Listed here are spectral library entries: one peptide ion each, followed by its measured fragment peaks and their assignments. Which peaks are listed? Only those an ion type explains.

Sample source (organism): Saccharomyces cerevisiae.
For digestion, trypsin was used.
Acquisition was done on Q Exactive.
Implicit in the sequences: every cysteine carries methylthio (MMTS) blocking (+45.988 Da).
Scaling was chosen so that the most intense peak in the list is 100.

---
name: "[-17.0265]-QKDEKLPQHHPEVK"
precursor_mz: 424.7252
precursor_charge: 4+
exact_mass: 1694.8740
mz_array: [129.10, 130.09, 147.11, 198.12, 199.11, 222.12, 223.11, 226.12, 227.10, 228.17, 235.12, 236.64, 240.13, 246.18, 258.14, 275.12, 326.17, 337.15, 354.19, 355.16, 357.21, 375.22, 456.21, 466.19, 472.28, 484.20, 486.26, 500.24, 609.34, 612.30, 725.38, 726.33, 746.39]
intensity_array: [100, 41, 52, 4, 11, 9, 3, 19, 18, 5, 3, 15, 27, 34, 10, 5, 13, 10, 4, 28, 5, 4, 3, 3, 48, 14, 32, 14, 4, 14, 4, 10, 13]
assignment: ["y1-H2O", "y1-NH3", "y1", "internal PQ-CO", "internal PE-CO", "b2-H2O", "b2-NH3", "internal PQ", "internal PE", "y2-H2O", "internal HP", "y4++", "b2", "y2", "internal EK", "internal HH", "internal PEV", "b3-H2O", "b6-H2O++", "b3", "y3-H2O", "y3", "a4", "b4-H2O", "y4", "b4", "y8++", "internal PQHH", "y5", "b5", "b6", "internal PQHHPE", "y6"]
Match confidence: secure, 99%

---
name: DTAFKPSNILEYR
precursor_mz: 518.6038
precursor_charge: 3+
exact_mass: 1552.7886
mz_array: [112.09, 120.08, 136.08, 158.09, 175.12, 189.09, 199.07, 217.08, 270.11, 321.15, 338.18, 467.22, 580.31, 669.36, 693.38, 861.42, 974.50, 991.52]
intensity_array: [5, 67, 29, 6, 62, 41, 34, 22, 8, 5, 39, 39, 69, 7, 15, 6, 9, 100]
assignment: ["R-NH3 immonium", "F immonium", "Y immonium", "y1-NH3", "y1", "a2", "b2-H2O", "b2", "b3-H2O", "y2-NH3", "y2", "y3", "y4", "y11++", "y5", "b8", "b9", "y8"]
Match confidence: secure, 99%